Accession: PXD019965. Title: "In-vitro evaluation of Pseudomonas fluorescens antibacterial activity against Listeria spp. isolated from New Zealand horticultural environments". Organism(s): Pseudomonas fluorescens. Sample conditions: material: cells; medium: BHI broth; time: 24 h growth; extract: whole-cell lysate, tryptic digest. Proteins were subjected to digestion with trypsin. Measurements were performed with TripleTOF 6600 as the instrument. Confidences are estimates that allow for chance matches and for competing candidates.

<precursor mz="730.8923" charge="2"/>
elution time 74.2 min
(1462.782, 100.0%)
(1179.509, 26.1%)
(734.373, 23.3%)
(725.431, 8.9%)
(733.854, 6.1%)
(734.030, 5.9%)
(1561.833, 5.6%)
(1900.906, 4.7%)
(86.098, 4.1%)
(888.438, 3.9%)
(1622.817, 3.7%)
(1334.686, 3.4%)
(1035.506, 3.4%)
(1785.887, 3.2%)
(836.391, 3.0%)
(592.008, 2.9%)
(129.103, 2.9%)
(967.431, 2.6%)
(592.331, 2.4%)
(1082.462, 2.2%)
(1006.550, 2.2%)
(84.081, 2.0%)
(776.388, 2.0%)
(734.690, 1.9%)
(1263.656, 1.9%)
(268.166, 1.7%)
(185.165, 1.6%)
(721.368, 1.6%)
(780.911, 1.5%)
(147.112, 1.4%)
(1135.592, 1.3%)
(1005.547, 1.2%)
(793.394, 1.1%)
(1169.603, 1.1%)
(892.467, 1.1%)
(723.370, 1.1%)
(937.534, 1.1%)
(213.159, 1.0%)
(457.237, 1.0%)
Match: KAGAEIVSFTYFK
Probability correct: 0.60
Neutral mass: 1459.770 Da
Labelled peaks: 84.081 immonium K-NH3; 86.098 immonium L/I; 129.103 y(1)-H2O; 147.112 y(1); 457.237 b(5)